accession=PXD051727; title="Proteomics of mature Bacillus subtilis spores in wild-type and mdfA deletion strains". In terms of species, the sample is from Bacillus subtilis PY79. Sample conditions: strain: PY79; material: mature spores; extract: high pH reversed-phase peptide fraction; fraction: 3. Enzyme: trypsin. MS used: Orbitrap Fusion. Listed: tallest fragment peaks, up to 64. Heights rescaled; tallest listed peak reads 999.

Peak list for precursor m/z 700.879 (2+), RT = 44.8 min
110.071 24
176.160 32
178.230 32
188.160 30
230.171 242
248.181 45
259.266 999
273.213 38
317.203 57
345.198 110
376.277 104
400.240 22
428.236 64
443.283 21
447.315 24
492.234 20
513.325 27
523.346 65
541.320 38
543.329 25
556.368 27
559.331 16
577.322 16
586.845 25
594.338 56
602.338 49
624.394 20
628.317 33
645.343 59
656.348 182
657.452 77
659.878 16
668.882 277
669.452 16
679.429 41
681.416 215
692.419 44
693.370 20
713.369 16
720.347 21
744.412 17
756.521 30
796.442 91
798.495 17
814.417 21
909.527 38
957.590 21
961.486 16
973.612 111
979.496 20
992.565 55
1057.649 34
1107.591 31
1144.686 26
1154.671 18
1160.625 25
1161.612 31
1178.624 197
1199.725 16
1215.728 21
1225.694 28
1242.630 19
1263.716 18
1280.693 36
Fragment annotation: y1 +K(tmt) 376.277; y2 +F 523.346; y3 +T 624.394; y4 +G 681.416; y5 +N(deam) 796.442; y6 +I 909.527; b1 +(tmt)-D 345.198; b2 +M(ox) 492.234; b4 +IN(deam) 720.347; y7-CH4SO 992.565; b2-CH4SO 428.236; b3-CH4SO 541.320; b4-CH4SO 656.348; b5-CH4SO 713.369; b6-CH4SO 814.417; b7-CH4SO 961.486; a1 317.203; a3 577.322; parent-CH4SO++ 668.882; cleaved tag 230.171
Possible peptides:
1. (tmt)-DM(ox)IN(deam)GTFK(tmt) | 99%
Modifications: a TMT 6/10/11-plex tag on the N-terminus, oxidation on M2, deamidation on N4 and a TMT 6/10/11-plex tag on K8
Formula: C56[13C]8H103N11[15N]2O19S
Matched intensity: 40%
Protein: FMN-dependent NADH:quinone oxidoreductase 1 (azoR1, O35022)
Taxon: Bacillus subtilis